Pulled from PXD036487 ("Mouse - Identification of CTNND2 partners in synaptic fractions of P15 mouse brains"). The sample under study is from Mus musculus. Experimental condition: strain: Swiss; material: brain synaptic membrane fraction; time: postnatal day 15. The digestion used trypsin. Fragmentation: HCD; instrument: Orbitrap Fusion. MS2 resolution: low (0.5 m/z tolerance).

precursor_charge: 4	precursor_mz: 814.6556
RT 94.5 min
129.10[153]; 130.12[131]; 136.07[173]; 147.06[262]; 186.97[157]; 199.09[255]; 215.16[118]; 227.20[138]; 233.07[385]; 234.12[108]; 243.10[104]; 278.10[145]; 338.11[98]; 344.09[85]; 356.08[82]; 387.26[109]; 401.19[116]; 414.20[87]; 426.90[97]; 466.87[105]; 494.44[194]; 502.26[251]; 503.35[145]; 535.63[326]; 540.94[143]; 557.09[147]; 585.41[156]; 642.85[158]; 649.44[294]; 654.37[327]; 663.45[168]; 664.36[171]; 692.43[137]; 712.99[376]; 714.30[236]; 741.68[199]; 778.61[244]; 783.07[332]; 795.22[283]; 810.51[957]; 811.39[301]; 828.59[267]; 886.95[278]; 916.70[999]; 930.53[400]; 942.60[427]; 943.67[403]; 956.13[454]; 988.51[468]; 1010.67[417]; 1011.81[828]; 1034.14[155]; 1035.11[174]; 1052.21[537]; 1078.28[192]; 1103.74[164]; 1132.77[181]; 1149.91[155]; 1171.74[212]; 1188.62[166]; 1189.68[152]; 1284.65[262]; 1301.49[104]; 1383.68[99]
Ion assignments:
y1 +K 147.06
y2 +M 278.10
y13++ 778.61
y14+++ +L 557.09
y15++ +Y 916.70
y18++ +SHV 1078.28
y20+++ +DL 795.22
b3 +ERD 401.19
b8 988.51
b10 +LS 1188.62
b11++ +H 663.45
b12++ +V 712.99
b24+++ 956.13
y1-H2O 129.10
precursor-H2O++++ 810.51
Y immonium 136.07
b10 iso1 1189.68
Sequences that fit: {"ERDPFEVDLSHVYLAYTEESLRQSLMK": "98%"}
Mods: none; Formula: C144H223N37O47S; Theoretical neutral mass: 3254.5918 Da; Precursor error: +0.5 ppm; Matched intensity: 34%; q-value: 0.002; Protein match: Kinesin-like protein KIF3A (Kif3a, P28741); Observed mass: 3254.593 Da